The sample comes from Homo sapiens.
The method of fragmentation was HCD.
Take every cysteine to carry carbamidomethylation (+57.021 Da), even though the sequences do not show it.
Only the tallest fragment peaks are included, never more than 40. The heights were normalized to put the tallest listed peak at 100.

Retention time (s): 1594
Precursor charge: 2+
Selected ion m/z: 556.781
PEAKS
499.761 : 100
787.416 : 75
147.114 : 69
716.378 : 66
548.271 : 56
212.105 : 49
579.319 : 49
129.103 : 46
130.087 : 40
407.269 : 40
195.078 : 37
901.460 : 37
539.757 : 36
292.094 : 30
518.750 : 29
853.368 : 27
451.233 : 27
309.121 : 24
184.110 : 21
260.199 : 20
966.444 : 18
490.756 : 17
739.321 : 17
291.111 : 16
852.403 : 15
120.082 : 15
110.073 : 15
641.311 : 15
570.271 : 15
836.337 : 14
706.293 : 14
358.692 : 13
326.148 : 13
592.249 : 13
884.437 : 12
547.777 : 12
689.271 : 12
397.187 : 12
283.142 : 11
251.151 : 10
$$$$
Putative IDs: {"NPNAHGDFLK": 0.99}
Modified residues: none; Molecular formula: C49H73N15O15; Monoisotopic mass: 1111.5411 Da; Bonds covered: 8 of 9; Source protein: DnaJ homolog subfamily C member 10 (DNAJC10, Q8IXB1); Neutral mass: 1111.547 Da
Assigned peaks:
110.073,imm H
120.082,imm F
129.103,y1-H2O+
130.087,y1-NH3+
147.114,y1+
184.110,a2+
195.078,b2-NH3+
212.105,b2+
260.199,y2+
283.142,internal PNA
309.121,b3-NH3+
326.148,b3+
358.692,y6++
397.187,b4+
407.269,y3+
451.233,y8++
490.756,y9-H2O++
499.761,y9++
547.777,precursor-H2O++
548.271,precursor-NH3++
579.319,y5+
592.249,internal PNAHGD
689.271,b7-NH3+
706.293,b7+
716.378,y6+
787.416,y7+
836.337,b8-NH3+
853.368,b8+
884.437,y8-NH3+
901.460,y8+
966.444,b9+